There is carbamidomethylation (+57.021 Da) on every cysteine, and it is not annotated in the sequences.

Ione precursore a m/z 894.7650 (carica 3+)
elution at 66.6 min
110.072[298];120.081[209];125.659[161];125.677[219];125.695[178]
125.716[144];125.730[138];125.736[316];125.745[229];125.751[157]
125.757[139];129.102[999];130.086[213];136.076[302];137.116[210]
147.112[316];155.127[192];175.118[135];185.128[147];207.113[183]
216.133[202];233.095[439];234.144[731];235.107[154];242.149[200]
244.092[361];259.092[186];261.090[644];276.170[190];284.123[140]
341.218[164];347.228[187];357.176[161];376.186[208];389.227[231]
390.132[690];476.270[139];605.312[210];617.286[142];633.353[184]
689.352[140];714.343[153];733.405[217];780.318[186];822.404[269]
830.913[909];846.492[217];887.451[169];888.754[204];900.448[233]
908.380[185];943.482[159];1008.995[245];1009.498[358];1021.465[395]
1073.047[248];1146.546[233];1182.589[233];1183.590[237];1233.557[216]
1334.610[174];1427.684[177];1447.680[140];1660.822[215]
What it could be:
1. MEEFKDQLPADECNKLKEEISK selected as M+1 (90%)
PTMs: only the fixed ones | Calculated monoisotopic mass: 2680.2724 Da | Intensity explained: 62% | Bonds covered: 15 of 21 | Order not fixed by the main ion series: M1-E2, P9-D11, E12-K15
Peaks accounted for: 120.081 (F immonium) | 129.102 (y1-18) | 130.086 (y1-17) | 147.112 (y1) | 216.133 (y2-18) | 233.095 (a2) | 234.144 (y2) | 242.149 (int QL) | 244.092 (int DQ) | 259.092 (int EE) | 261.090 (b2) | 276.170 (int FK) | 284.123 (int PAD) | 347.228 (y3) | 357.176 (int DQL) | 390.132 (b3) | 476.270 (y4) | 605.312 (y5) | 689.352 (y11^2) | 733.405 (y6) | 780.318 (b6) | 822.404 (y14-17^2) | 830.913 (y14^2) | 846.492 (y7) | 887.451 (y15^2) | 888.754 (parent-17^3) | 908.380 (b7) | 1008.995 (y17^2) | 1009.498 (y17^2 13C) | 1021.465 (b8) | 1073.047 (y18^2) | 1660.822 (y14)

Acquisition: The sample originates from Homo sapiens. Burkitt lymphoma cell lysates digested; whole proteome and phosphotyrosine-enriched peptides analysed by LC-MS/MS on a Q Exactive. Experimental condition: material: Burkitt lymphoma cells; extract: whole proteome; method: Q Exactive LC-MS/MS. Proteolysis was carried out with trypsin. The data were collected using HCD fragmentation.